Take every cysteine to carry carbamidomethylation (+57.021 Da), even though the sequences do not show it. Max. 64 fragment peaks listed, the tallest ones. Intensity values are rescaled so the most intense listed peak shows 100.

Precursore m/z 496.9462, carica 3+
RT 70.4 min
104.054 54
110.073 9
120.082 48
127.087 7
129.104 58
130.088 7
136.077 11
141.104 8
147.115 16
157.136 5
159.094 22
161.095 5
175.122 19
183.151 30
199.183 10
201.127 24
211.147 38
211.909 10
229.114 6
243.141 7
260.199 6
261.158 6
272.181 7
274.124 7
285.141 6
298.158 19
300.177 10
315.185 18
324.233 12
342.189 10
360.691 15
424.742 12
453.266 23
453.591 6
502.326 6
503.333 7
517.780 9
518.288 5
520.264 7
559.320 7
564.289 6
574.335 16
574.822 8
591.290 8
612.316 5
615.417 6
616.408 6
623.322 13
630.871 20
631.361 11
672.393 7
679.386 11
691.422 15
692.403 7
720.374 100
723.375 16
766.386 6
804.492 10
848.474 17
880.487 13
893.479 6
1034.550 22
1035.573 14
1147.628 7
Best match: MPLIWKPGYLDR, 99%
Mods: none | Calculated monoisotopic mass: 1487.7959 Da | Precursor mass error: +14.0 ppm | Backbone bonds with an ion: 8 of 11 | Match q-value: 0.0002 | Order not fixed by the main ion series: G8-D11
Peak labels:
ion	m/z
M immonium	104.054
Y immonium	136.077
W immonium	159.094
y1	175.122
internal PLI	324.233
b3	342.189
y6 2+	360.691
y7 2+	424.742
b8-H2O 2+	453.266
y8 2+	517.780
y5	623.322
y10 2+	630.871
y11 2+	679.386
y6	720.374
y7	848.474
y8	1034.550
y9	1147.628

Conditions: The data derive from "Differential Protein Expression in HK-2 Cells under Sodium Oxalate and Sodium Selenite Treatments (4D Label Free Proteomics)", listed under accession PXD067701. Source species: Homo sapiens. Sample details: strain: HK-2; material: cells. Digestion was done with trypsin. Fragmentation: HCD; instrument: Q Exactive.